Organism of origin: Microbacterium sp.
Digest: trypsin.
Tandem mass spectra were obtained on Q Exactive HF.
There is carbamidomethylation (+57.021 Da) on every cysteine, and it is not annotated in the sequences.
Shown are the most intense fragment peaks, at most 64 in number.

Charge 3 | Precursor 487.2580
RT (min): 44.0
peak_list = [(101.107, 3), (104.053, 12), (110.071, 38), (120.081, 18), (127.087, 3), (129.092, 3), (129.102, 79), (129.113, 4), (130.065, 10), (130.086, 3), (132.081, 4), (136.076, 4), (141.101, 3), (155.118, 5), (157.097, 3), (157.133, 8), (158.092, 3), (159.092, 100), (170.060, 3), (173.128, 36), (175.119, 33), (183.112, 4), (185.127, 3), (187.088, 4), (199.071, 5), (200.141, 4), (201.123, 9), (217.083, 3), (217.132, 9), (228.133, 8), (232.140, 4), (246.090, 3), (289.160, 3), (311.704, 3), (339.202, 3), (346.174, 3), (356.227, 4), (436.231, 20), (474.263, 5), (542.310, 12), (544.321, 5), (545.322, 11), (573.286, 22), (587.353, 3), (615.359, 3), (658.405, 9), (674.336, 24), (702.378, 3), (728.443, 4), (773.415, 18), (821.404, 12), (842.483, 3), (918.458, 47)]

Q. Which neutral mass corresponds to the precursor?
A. Taking the proton mass 1.00728 off the m/z and then multiplying by 3 gives 1458.752 Da.

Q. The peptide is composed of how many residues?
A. The peptide has 12 residues.

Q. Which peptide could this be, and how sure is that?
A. KAGVWPFTHFNR
Chance of being right: 99%

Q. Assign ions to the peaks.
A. 175.119 y1; 289.160 y2; 436.231 y3; 573.286 y4; 674.336 y5; 821.404 y6; 918.458 y7; 200.141 b2; 356.227 b4; 542.310 b5; 158.092 y1-NH3; 183.112 b2-NH3; 120.081 b3-H2O++; 339.202 b4-NH3; 101.107 a1; 129.102 internal GV-CO; 157.097 internal GV; 228.133 internal AGV; 346.174 internal PFT; 110.071 imm(H); 129.113 imm(R); 159.092 imm(W)

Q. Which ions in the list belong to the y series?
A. y1, y2, y3, y4, y5, y6 and y7.